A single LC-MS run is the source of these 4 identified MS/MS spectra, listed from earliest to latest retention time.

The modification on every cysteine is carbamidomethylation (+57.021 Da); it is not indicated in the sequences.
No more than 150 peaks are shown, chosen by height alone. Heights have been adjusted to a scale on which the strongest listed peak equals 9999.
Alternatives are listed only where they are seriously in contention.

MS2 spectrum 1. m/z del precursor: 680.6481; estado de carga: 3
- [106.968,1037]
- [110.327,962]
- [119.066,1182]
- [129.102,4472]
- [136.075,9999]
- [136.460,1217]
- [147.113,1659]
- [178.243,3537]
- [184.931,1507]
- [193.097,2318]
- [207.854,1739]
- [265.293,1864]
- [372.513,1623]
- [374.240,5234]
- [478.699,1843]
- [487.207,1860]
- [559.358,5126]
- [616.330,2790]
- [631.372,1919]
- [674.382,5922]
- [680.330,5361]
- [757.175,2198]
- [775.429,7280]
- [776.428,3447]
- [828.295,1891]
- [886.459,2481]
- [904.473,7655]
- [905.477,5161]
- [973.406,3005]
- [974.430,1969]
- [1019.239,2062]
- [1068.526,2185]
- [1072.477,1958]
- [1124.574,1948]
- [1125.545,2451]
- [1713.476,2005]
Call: ATAHAEM(ox)QDYETDGKGGIK as its M+2 isotope
Est. probability: 85%
Runners-up: something else (15%)
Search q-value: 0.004
Peak annotations: {"136.08": "imm(Y)", "904.47": "y(9)+", "775.43": "y(8)+", "674.38": "y(7)+", "374.24": "y(4)+", "905.48": "y(9)+ 13C", "559.36": "y(6)+", "129.10": "y(1)-H2O+", "776.43": "y(8)+ 13C", "886.46": "y(9)-H2O+", "147.11": "y(1)+"}

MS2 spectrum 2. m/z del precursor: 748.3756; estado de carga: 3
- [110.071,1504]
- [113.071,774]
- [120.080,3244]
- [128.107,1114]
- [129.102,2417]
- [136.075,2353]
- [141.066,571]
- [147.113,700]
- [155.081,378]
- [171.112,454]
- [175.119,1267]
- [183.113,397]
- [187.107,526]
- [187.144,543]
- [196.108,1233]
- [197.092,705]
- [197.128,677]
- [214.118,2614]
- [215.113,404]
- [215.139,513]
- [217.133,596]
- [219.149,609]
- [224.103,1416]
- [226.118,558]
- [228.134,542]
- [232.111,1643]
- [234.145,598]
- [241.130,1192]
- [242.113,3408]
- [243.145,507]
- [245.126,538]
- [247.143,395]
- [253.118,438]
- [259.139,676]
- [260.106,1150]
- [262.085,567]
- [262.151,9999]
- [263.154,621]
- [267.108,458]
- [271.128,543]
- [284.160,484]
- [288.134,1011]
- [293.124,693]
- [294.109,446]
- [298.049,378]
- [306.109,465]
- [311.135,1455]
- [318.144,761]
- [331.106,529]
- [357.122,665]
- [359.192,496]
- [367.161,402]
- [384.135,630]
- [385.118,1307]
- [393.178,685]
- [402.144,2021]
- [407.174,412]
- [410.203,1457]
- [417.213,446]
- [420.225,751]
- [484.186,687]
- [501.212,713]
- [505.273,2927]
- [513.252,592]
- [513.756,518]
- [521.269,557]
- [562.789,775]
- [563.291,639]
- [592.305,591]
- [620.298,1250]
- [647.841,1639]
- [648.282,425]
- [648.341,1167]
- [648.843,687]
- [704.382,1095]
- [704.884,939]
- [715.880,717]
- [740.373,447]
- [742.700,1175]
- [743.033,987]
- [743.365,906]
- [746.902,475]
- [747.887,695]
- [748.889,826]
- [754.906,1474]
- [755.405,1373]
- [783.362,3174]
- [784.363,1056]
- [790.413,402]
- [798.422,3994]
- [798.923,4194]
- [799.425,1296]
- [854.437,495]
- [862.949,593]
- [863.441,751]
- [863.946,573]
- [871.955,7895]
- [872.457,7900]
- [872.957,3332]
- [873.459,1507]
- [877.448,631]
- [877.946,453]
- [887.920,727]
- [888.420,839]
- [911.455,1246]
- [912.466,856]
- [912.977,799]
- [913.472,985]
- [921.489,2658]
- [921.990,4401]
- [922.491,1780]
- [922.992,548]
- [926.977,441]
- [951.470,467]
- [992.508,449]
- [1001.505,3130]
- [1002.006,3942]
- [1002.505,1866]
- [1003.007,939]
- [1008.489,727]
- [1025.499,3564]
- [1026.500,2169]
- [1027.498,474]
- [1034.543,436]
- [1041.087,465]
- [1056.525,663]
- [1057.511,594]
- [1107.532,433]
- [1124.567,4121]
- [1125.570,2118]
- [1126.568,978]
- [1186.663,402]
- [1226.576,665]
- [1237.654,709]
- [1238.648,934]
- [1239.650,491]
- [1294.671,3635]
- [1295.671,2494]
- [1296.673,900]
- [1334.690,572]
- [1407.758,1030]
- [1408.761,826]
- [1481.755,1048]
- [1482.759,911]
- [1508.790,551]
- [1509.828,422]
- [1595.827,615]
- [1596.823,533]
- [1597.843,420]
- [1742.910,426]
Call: (+26)-NTCVFSTLGIVNKYDKDSR
Est. probability: 85%
Runners-up: something else (15%)
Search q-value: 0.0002
Peak annotations: {"262.15": "y(2)+", "872.46": "y(15)++ 13C", "871.96": "y(15)++", "921.99": "y(16)++ 13C", "798.92": "y(14)++ 13C", "1124.57": "y(9)+", "798.42": "y(14)++", "1002.01": "y(17)++ 13C", "1294.67": "y(11)+", "1025.50": "y(8)+", "242.11": "b(2)+", "872.96": "y(15)++ 13C2", "120.08": "imm(F)", "783.36": "y(6)+", "1001.51": "y(17)++", "505.27": "y(4)+", "921.49": "y(16)++", "214.12": "a(2)+", "1295.67": "y(11)+ 13C", "136.08": "imm(Y)", "1026.50": "y(8)+ 13C", "1125.57": "y(9)+ 13C", "402.14": "b(3)+", "1002.51": "y(17)++ 13C2", "922.49": "y(16)++ 13C2", "232.11": "int. CV-CO", "647.84": "y(11)++", "873.46": "y(15)++ 13C3", "754.91": "y(13)++", "224.10": "b(2)-H2O+", "755.41": "y(13)++ 13C", "385.12": "b(3)-NH3+", "799.43": "y(14)++ 13C2", "175.12": "y(1)+", "620.30": "y(5)+", "911.46": "y(7)+", "742.70": "p-NH3+++", "648.34": "y(11)++ 13C", "260.11": "int. CV", "704.38": "y(12)++", "784.36": "y(6)+ 13C", "1407.76": "y(12)+", "743.03": "p-NH3+++ 13C", "913.47": "y(7)+ 13C2", "1126.57": "y(9)+ 13C2", "704.88": "y(12)++ 13C", "1003.01": "y(17)++ 13C3", "1238.65": "y(10)+ 13C", "743.37": "p-NH3+++ 13C2", "1296.67": "y(11)+ 13C2", "912.47": "y(7)+ 13C", "1408.76": "y(12)+ 13C", "562.79": "y(9)++", "113.07": "a(1)+", "863.44": "y(15)-NH3++", "501.21": "b(4)+", "1237.65": "y(10)+", "484.19": "b(4)-NH3+", "648.84": "y(11)++ 13C2", "197.13": "int. TL-H2O", "563.29": "y(9)++ 13C", "384.14": "b(3)-H2O+", "263.15": "y(2)+ 13C", "1595.83": "y(14)+", "219.15": "int. VF-CO", "862.95": "y(15)-H2O++", "513.25": "y(8)++", "863.95": "y(15)-NH3++ 13C", "141.07": "b(1)+", "262.09": "int. TC", "922.99": "y(16)++ 13C3", "187.14": "int. TL-CO", "245.13": "y(2)-NH3+", "1596.82": "y(14)+ 13C", "513.76": "y(8)++ 13C", "215.14": "int. TL", "243.15": "int. NK", "359.19": "int. STLG", "1239.65": "y(10)+ 13C2", "1027.50": "y(8)+ 13C2", "171.11": "int. LG", "992.51": "y(17)-H2O++", "1107.53": "y(9)-NH3+", "1742.91": "y(15)+", "648.28": "b(5)+", "407.17": "int. CVF", "247.14": "int. VF"}

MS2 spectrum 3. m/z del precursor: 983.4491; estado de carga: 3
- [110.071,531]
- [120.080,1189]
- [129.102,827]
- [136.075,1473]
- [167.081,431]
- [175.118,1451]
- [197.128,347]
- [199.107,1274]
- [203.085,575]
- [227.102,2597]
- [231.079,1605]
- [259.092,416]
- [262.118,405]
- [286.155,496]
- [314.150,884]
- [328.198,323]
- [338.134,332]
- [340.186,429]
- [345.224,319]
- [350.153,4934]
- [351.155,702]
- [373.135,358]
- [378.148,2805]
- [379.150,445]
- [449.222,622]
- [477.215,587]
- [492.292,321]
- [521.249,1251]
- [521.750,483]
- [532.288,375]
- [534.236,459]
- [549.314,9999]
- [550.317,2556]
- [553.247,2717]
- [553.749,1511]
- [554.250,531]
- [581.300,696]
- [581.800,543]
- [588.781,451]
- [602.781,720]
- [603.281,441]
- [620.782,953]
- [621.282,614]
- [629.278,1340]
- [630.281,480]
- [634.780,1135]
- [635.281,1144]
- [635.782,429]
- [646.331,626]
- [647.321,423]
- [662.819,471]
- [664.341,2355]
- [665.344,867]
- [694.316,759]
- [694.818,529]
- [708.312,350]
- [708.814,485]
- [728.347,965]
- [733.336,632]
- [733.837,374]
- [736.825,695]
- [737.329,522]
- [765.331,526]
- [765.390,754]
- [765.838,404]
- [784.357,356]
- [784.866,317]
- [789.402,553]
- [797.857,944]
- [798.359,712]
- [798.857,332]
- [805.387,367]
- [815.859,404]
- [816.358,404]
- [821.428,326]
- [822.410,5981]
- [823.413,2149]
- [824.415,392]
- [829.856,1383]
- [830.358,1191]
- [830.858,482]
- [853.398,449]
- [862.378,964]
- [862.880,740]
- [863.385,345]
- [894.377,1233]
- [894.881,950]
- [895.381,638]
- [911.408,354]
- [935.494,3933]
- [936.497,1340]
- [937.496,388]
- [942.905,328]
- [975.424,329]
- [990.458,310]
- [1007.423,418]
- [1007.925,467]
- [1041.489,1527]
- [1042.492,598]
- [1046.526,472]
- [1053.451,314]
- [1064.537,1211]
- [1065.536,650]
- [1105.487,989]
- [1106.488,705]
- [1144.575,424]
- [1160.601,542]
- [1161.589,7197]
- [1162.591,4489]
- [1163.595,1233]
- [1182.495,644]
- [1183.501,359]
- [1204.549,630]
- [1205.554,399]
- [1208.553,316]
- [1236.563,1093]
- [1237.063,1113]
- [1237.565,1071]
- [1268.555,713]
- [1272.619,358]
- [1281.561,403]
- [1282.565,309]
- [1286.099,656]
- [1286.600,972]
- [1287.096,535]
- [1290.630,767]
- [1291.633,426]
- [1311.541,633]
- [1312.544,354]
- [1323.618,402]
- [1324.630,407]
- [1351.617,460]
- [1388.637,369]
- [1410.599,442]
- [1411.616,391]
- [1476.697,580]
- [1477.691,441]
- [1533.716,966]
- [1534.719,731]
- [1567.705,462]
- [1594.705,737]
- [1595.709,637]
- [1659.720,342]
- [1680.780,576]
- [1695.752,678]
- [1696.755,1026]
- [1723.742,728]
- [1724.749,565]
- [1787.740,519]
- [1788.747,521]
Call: M(ox)GFVGYRYDYFGGEEPEIGTN(deam)GFGLR
Est. probability: 99%
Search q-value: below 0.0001
Peak annotations: {"549.31": "y(5)+", "1161.59": "y(11)+", "822.41": "y(8)+", "1162.59": "y(11)+ 13C", "935.49": "y(9)+", "553.25": "b(9)++", "227.10": "int. EP", "550.32": "y(5)+ 13C", "664.34": "y(6)+", "823.41": "y(8)+ 13C", "553.75": "b(9)++ 13C", "136.08": "imm(Y)", "175.12": "y(1)+", "829.86": "b(14)++", "936.50": "y(9)+ 13C", "199.11": "int. EP-CO", "1163.60": "y(11)+ 13C2", "894.38": "b(15)++", "1064.54": "y(10)+", "830.36": "b(14)++ 13C", "120.08": "imm(F)", "635.28": "b(10)++ 13C", "634.78": "b(10)++", "1105.49": "b(9)+", "1533.72": "y(15)+", "894.88": "b(15)++ 13C", "665.34": "y(6)+ 13C", "1290.63": "y(12)+", "765.39": "y(7)+", "1594.71": "b(14)-CH4SO+", "1534.72": "y(15)+ 13C", "1723.74": "b(15)-CH4SO+", "1268.56": "b(10)+", "1106.49": "b(9)+ 13C", "581.30": "y(11)++", "736.83": "b(12)++", "1065.54": "y(10)+ 13C", "895.38": "b(15)++ 13C2", "1595.71": "b(14)-CH4SO+ 13C", "1204.55": "b(10)-CH4SO+", "1476.70": "y(14)+", "1680.78": "y(16)+", "1724.75": "b(15)-CH4SO+ 13C", "581.80": "y(11)++ 13C", "554.25": "b(9)++ 13C2", "765.33": "b(13)++", "737.33": "b(12)++ 13C", "1788.75": "b(15)+ 13C", "1787.74": "b(15)+", "708.81": "b(11)++ 13C", "830.86": "b(14)++ 13C2", "1046.53": "y(10)-H2O+", "1007.93": "b(17)++ 13C", "1351.62": "b(11)-CH4SO+", "1477.69": "y(14)+ 13C", "340.19": "int. PEI", "635.78": "b(10)++ 13C2", "1291.63": "y(12)+ 13C", "1144.58": "y(11)-NH3+", "647.32": "y(6)-NH3+", "1007.42": "b(17)++", "259.09": "int. EE", "262.12": "int. FGG", "765.84": "b(13)++ 13C", "1205.55": "b(10)-CH4SO+ 13C", "824.42": "y(8)+ 13C2", "937.50": "y(9)+ 13C2", "532.29": "y(5)-NH3+", "805.39": "y(8)-NH3+", "373.14": "int. GGEE", "1272.62": "y(12)-H2O+", "708.31": "b(11)++", "942.91": "b(16)++", "328.20": "y(3)-NH3+", "492.29": "y(4)+", "345.22": "y(3)+", "990.46": "b(8)+"}

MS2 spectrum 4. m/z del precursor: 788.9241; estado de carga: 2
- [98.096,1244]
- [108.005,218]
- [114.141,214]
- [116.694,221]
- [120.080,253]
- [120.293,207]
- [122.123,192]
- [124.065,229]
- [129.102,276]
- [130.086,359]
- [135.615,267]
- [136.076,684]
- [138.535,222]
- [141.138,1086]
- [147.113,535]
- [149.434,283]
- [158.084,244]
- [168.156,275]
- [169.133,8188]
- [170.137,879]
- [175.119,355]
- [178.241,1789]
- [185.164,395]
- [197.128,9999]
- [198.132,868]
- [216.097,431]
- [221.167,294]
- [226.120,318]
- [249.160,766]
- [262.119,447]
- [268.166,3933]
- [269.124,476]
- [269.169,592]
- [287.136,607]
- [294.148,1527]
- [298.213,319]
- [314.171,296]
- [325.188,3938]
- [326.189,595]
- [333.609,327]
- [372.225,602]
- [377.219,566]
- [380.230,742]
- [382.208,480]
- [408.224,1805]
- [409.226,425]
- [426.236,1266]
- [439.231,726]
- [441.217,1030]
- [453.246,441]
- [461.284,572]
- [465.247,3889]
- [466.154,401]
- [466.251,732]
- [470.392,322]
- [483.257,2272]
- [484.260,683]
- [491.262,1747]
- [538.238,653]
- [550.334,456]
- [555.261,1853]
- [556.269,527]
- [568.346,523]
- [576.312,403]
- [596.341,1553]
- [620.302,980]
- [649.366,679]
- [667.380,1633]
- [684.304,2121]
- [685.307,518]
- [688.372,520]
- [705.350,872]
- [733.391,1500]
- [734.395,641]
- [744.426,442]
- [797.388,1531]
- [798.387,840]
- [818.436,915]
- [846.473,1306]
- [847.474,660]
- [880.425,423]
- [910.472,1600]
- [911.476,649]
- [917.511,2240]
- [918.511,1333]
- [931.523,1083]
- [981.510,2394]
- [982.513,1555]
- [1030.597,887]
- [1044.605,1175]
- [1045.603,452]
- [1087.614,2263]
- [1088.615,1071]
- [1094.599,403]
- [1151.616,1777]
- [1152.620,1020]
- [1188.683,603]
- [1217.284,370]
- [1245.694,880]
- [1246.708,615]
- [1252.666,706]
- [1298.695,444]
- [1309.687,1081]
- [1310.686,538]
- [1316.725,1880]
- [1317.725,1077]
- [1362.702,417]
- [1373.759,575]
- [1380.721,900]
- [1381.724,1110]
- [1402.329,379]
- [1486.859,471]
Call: (+26)-VAAGTGIALLENFM(ox)K
Est. probability: 90%
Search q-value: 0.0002
Peak annotations: {"197.13": "b(2)+", "169.13": "a(2)+", "325.19": "b(4)+", "268.17": "b(3)+", "465.25": "b(6)-H2O+", "981.51": "y(8)+", "483.26": "b(6)+", "1087.61": "y(10)-CH4SO+", "917.51": "y(8)-CH4SO+", "684.30": "y(5)+", "1316.73": "y(13)-CH4SO+", "555.26": "y(4)+", "408.22": "b(5)-H2O+", "1151.62": "y(10)+", "491.26": "y(8)++", "667.38": "b(8)+", "910.47": "y(7)+", "982.51": "y(8)+ 13C", "596.34": "b(7)+", "797.39": "y(6)+", "294.15": "y(2)+", "733.39": "y(6)-CH4SO+", "918.51": "y(8)-CH4SO+ 13C", "846.47": "y(7)-CH4SO+", "426.24": "b(5)+", "98.10": "a(1)+", "1381.72": "y(13)+ 13C", "1309.69": "y(12)+", "1317.73": "y(13)-CH4SO+ 13C", "1088.62": "y(10)-CH4SO+ 13C", "441.22": "y(3)+", "1152.62": "y(10)+ 13C", "620.30": "y(5)-CH4SO+", "1380.72": "y(13)+", "1030.60": "y(9)-CH4SO+", "1245.69": "y(12)-CH4SO+", "170.14": "a(2)+ 13C", "198.13": "b(2)+ 13C", "798.39": "y(6)+ 13C", "466.25": "b(6)-H2O+ 13C", "1252.67": "y(11)+", "484.26": "b(6)+ 13C", "649.37": "b(8)-H2O+", "847.47": "y(7)-CH4SO+ 13C", "538.24": "y(4)-NH3+", "911.48": "y(7)+ 13C", "734.40": "y(6)-CH4SO+ 13C", "287.14": "int. AGTG", "326.19": "b(4)+ 13C", "269.17": "b(3)+ 13C", "377.22": "y(3)-CH4SO+", "1310.69": "y(12)+ 13C", "147.11": "y(1)+", "556.27": "y(4)+ 13C", "568.35": "a(7)+", "685.31": "y(5)+ 13C", "262.12": "int. NF", "216.10": "int. GTG", "409.23": "b(5)-H2O+ 13C", "1362.70": "y(13)-H2O+", "1094.60": "y(9)+", "576.31": "y(10)++", "130.09": "y(1)-NH3+", "298.21": "int. IAL", "129.10": "y(1)-H2O+", "120.08": "imm(F)"}

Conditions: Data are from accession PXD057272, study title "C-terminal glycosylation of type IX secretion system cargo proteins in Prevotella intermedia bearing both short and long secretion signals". Sample from Prevotella intermedia ATCC 25611 = DSM 20706. The sample: strain: ATCC 25611; medium: brain-heart infusion and tryptic soy broth with hemin, vitamin K and cysteine; time: 24 h growth. Protease for the digest: trypsin. MS instrument: Orbitrap Fusion Lumos.